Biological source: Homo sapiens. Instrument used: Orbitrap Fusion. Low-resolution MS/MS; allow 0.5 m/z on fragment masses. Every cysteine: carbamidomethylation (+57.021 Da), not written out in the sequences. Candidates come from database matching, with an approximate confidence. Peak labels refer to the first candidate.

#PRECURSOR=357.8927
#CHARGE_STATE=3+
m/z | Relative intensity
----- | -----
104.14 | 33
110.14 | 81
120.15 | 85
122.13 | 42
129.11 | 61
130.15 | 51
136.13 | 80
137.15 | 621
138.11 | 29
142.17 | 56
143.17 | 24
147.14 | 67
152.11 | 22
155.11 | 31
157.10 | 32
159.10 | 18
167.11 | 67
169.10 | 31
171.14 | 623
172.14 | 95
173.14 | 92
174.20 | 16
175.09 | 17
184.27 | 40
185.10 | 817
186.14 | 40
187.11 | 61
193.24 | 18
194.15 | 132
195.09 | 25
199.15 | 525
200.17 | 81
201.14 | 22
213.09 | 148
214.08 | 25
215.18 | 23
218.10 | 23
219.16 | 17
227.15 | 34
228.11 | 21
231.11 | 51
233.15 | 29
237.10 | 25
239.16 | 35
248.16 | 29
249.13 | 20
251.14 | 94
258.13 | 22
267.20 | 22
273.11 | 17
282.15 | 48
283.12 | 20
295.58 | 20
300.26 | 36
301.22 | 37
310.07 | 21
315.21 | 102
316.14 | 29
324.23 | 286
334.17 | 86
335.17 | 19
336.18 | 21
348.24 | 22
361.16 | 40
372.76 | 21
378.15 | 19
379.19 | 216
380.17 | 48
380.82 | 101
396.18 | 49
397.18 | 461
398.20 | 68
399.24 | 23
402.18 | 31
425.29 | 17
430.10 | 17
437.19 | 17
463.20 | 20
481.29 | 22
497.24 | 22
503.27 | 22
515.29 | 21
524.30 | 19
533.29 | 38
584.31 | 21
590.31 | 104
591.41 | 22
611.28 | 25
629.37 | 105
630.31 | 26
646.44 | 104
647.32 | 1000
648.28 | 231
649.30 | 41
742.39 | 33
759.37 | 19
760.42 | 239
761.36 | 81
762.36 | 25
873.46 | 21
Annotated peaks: 167.11 y1-H2O, 171.14 a2, 185.10 y1, 199.15 b2, 213.09 b4^2+, 282.15 y2-H2O, 315.21 y6-H2O^2+, 324.23 y6^2+, 379.19 y3-H2O, 380.82 y7^2+, 397.18 y3, 398.20 y3 13C, 425.29 b4, 515.29 y4-H2O, 533.29 y4, 590.31 y5, 591.41 y5 13C, 629.37 y6-H2O, 647.32 y6, 648.28 y6 13C, 760.42 y7, 761.36 y7 13C, 873.46 y8
Top hit: VVLIGGK[Label:13C(6)15N(2)]PDR[Label:13C(6)15N(4)]
Assignment confidence: near certain
Molecular formula: C35[13C]12H84N8[15N]6O13; Bond coverage: 7 of 9; Precursor neutral mass: 1070.656 Da